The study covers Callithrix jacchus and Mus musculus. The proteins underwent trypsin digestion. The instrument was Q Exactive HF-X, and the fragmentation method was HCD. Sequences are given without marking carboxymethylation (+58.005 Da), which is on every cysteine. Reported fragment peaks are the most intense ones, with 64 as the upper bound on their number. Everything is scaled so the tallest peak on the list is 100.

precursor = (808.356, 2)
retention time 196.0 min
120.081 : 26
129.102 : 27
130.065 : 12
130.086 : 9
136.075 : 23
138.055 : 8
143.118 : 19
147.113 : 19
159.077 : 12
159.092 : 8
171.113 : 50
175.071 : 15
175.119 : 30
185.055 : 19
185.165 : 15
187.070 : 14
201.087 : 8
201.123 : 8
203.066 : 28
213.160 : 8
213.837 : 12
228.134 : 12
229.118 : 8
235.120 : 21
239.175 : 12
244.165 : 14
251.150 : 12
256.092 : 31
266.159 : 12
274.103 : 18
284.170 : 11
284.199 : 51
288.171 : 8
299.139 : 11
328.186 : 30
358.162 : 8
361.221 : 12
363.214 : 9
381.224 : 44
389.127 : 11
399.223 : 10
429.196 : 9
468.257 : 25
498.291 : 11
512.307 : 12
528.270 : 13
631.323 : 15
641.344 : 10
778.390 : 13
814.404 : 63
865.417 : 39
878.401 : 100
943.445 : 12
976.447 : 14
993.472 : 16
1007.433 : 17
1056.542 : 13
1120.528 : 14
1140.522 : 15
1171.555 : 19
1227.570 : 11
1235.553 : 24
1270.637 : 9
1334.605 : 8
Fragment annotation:
147.113	y1 +K
284.170	y2 +H
381.224	y3 +P
468.257	y4 +S
631.323	y5 +Y
778.390	y6 +F
865.417	y7 +S
993.472	y8 +Q
1227.570	y10 +SF
203.066	b2 +DS
274.103	b3 +A
389.127	b4 +D
129.102	y1-18
130.086	y1-17
266.159	y2-18
363.214	y3-18
976.447	y8-17
185.055	b2-18
256.092	b3-18
175.071	a2
120.081	immonium F
136.075	immonium Y
Likeliest peptide: DSADSFQSFYSPHK
Estimated probability: 0.99
Matched intensity: 36%
Bond coverage: 11 of 13
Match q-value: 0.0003
Peptide ends: one end was not made by the enzyme